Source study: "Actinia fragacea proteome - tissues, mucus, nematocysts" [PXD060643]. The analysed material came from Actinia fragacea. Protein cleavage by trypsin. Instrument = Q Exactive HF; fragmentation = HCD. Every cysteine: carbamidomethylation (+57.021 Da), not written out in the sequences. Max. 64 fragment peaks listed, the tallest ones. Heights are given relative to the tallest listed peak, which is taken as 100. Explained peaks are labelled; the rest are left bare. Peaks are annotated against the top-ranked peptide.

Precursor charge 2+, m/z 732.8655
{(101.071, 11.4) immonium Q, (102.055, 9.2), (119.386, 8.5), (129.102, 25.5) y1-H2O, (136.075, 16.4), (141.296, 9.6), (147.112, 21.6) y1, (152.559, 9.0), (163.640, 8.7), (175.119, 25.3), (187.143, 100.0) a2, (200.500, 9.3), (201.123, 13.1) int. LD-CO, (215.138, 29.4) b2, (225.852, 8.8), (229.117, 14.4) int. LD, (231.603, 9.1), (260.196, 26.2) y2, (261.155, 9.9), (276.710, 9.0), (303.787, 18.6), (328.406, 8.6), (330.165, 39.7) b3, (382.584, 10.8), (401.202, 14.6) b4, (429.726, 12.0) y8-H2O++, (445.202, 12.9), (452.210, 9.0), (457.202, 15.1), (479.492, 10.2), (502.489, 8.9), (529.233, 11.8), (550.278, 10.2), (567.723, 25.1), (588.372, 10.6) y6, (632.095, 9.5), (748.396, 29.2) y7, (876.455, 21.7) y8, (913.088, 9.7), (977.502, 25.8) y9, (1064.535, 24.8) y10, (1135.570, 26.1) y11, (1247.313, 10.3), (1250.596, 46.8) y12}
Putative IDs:
1) TLDASTQCSAAVLK [99%]
PTMs: only the fixed ones
Precursor error: -8.6 ppm
Intensity explained: 62%
Backbone bonds with an ion: 9 of 13
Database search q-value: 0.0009
Precursor neutral mass: 1463.716 Da
Cleavage: one end was not made by the enzyme
Order not shown by the fragments: T1-L2, S9-V12